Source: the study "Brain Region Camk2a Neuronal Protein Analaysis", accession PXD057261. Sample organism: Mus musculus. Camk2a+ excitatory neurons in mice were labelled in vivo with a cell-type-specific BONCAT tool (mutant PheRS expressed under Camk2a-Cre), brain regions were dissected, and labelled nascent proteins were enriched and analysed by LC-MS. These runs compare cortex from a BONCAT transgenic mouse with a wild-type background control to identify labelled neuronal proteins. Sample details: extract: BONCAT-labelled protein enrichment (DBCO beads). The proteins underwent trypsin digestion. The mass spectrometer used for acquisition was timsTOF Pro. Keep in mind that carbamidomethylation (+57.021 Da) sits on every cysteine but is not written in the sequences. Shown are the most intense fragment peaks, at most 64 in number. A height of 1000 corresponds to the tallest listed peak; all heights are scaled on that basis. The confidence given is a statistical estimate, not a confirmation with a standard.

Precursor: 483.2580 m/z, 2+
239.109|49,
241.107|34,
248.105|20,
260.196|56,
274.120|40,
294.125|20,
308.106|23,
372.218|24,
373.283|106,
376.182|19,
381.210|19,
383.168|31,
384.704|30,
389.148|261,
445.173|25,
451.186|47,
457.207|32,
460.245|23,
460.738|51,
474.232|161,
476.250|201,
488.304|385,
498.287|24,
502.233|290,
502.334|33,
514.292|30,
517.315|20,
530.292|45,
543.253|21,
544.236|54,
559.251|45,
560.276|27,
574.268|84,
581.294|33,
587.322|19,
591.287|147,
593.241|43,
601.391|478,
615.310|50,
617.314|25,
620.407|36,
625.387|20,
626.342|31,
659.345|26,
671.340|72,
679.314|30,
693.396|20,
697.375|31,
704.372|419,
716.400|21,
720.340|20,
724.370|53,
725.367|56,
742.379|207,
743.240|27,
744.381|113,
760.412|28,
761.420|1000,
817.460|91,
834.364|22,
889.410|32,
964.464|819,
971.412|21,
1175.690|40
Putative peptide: GFCIDILK
Chance of being right: 99%
Modifications: only the fixed ones | Formula: C44H72N10O12S | Calculated mass: 964.5052 Da | Matched intensity: 41% | Measured neutral mass: 964.501 Da | Order not shown by the fragments: G1-F2, L7-K8
Matched peaks: y6 (761.420) | y5 (601.391) | y4 (488.304) | internal CIDI (502.233) | internal CID (389.148) | y3 (373.283) | y2 (260.196) | b5 (593.241) | y6²⁺ (381.210)